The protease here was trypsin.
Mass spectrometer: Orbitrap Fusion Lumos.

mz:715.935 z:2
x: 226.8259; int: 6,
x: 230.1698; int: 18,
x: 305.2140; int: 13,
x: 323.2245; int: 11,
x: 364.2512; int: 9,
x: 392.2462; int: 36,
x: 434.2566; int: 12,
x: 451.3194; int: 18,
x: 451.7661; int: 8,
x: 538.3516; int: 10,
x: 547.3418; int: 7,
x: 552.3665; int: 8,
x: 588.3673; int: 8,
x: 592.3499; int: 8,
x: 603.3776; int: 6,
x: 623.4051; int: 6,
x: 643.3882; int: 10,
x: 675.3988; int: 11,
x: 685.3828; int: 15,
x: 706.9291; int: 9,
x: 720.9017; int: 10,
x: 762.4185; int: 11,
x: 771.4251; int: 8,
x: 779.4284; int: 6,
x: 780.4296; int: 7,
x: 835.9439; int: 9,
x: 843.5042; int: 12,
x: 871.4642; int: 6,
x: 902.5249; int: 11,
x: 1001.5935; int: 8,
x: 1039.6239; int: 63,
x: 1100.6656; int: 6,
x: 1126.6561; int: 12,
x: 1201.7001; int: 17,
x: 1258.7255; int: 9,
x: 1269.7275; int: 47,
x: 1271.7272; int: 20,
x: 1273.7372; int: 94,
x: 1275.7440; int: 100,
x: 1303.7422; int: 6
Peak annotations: 643.3882 is y7, 843.5042 is y9 +SI, 1039.6239 is y11 +PV, 392.2462 is b1 +(+304.21)-S, 588.3673 is b3 +PV, 675.3988 is b4 +S, 902.5249 is b7 +IGG, 1001.5935 is b8 +V, 1100.6656 is b9 +V, 364.2512 is a1, 706.9291 is precursor-H2O++, 305.2140 is intact tag
Call: (+304.21)-SPVSIGGVVVGR
Probability correct: 99%
Calculated monoisotopic mass: 1429.8578 Da
Bond coverage: 7 of 11
Neutral mass: 1429.855 Da
Order not shown by the fragments: P2-V3, V10-R12